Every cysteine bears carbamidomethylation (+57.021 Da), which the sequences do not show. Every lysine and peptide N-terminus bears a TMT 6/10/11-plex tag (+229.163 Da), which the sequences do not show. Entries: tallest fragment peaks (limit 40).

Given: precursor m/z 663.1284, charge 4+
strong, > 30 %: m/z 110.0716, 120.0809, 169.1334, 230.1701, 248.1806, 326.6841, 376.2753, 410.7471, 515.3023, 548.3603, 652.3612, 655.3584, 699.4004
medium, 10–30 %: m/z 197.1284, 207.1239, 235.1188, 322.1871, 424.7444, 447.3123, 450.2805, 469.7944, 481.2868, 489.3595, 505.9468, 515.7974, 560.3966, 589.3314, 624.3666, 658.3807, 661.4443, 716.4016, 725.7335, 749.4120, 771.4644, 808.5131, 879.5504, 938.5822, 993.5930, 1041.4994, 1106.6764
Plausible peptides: {"VADHPVLSFNPHLNAFLTAK": "99%"}
Elemental formula: C118[13C]8H195N29[15N]2O31
Theoretical neutral mass: 2648.4844 Da
Precursor mass error: +0.0 ppm
Share of listed intensity explained: 72%
Backbone bonds with an ion: 14 of 19
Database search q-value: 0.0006
Protein's organism: Gadus morhua
Stretches of unproven order: V1-D3, S8-N10, P11-H12
Fragment assignments: 515.30: b3, 652.36: b4, 110.07: imm(H), 376.28: y1, 548.36: y3, 230.17: intact tag, 120.08: imm(F), 169.13: internal-PV-CO, 655.36: b10(2+), 326.68: b4(2+), 993.59: y7, 661.44: y4, 447.31: y2, 808.51: y5, 197.13: internal-PV, 424.74: b6(2+), 749.41: b5, 624.37: a4, 207.12: internal-HP-CO, 879.55: y6, 481.29: b7(2+), 1106.68: y8, 515.80: b8-H2O(2+), 235.12: internal-HP, 589.33: b9-H2O(2+)

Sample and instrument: The sample analysed here came from Gadus morhua. The sample: material: liver. The proteins were cleaved with trypsin. Tandem mass spectra were obtained on Q Exactive by means of HCD fragmentation.